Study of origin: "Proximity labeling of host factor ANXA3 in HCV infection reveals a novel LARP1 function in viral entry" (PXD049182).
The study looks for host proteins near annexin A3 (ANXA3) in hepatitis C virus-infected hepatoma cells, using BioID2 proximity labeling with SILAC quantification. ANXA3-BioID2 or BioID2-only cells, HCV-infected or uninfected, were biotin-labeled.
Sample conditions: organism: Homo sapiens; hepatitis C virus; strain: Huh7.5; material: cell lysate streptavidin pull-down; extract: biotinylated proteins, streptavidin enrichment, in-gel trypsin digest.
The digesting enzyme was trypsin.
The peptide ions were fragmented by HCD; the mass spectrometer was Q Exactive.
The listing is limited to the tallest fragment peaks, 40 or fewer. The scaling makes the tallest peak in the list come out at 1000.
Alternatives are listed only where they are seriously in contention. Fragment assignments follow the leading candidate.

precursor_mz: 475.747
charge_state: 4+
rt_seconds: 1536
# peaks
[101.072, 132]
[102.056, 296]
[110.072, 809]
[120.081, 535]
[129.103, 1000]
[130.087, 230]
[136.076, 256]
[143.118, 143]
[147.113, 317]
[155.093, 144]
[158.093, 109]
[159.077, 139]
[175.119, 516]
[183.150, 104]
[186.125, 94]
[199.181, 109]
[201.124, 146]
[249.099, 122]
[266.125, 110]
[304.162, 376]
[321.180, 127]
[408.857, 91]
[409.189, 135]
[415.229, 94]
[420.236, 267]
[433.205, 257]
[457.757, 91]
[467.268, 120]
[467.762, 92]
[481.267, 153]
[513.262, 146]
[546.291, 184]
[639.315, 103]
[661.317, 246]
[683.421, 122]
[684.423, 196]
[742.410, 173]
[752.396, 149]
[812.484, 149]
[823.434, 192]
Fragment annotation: 175.119 (y1); 304.162 (y2); 433.205 (y3); 546.291 (y4); 661.317 (y5); 513.262 (b8^2); 158.093 (y1-NH3); 143.118 (a1); 102.056 (immonium E); 110.072 (immonium H)
Rank 1: (cam)-LKNKHEAM(ox)ITDLEER
ID confidence: speculative, 20%
Runners-up: LKNKH(cam)EAM(ox)ITDLEER (speculative, 5%); another sequence or form (fair, 75%)
The peaks do not settle the modification site.
Observed mass: 1898.959 Da